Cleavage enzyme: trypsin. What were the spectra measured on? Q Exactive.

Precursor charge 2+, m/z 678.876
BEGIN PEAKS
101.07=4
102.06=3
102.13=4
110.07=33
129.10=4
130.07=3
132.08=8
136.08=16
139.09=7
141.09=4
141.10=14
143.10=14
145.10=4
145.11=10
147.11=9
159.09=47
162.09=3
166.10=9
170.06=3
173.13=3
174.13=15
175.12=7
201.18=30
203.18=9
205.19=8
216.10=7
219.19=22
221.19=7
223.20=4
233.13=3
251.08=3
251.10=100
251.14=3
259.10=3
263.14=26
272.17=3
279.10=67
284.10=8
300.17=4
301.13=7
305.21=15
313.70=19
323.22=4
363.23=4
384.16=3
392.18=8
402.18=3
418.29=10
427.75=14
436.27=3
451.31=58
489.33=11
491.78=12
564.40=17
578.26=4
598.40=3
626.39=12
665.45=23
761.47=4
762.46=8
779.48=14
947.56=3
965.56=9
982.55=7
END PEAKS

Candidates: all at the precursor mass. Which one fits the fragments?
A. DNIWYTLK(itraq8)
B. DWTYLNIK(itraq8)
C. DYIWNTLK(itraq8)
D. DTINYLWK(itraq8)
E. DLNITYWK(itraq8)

Selected: C, DYIWNTLK(itraq8).

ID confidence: near certain, 99%
Peaks accounted for:
- y1, 451.31
- y2, 564.40
- y3, 665.45
- y4, 779.48
- y5, 965.56
- b2, 279.10
- b3, 392.18
- b4, 578.26
- y4-H2O, 761.47
- y4-NH3, 762.46
- y5-H2O, 947.56
- a2, 251.10
- int. NT, 216.10
- int. IW-CO, 272.17
- int. IW, 300.17
- int. WN, 301.13
- int. WNT-H2O, 384.16
- int. WNT, 402.18
- Y immonium, 136.08
- W immonium, 159.09
- intact tag, 305.21